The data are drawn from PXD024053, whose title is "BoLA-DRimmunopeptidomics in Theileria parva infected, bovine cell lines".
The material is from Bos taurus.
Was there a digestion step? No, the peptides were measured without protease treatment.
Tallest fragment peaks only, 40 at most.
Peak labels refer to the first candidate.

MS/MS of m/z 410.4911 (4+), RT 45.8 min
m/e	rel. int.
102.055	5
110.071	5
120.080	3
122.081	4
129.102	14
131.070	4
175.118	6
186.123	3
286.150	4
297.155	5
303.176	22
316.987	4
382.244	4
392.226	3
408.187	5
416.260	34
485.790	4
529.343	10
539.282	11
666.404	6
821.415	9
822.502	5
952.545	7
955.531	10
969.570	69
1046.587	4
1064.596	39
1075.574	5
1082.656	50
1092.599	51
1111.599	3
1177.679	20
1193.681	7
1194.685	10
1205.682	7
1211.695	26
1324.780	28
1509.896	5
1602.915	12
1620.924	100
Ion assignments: y1 = 175.12, y2 = 303.18, y3 = 416.26, y4 = 529.34, y5 = 666.40, y6 = 822.50, y7 = 969.57, y8 = 1082.66, y9 = 1211.70, y10 = 1324.78, y12 = 1509.90, y2-NH3 = 286.15, y7-NH3 = 952.55, y9-H2O = 1193.68, b3-H2O = 297.16, b5-H2O = 539.28, b8-H2O = 955.53, b9-H2O = 1092.60, b10-H2O = 1205.68, a1 = 102.06, int. GK = 186.12, imm(H) = 110.07, imm(F) = 120.08, y9-H2O M+1 = 1194.69
Match: EGKIEIFRHILQR
Confidence: 0.99
Modifications: none | Formula: C74H123N23O19 | Error: -0.8 ppm | Intensity explained: 62% | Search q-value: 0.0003 | Protein: Transient receptor potential cation channel subfamily V member 2 (TRPV2, Q5EA32) | Taxon: Bos taurus | Stretches of unproven order: G2-K3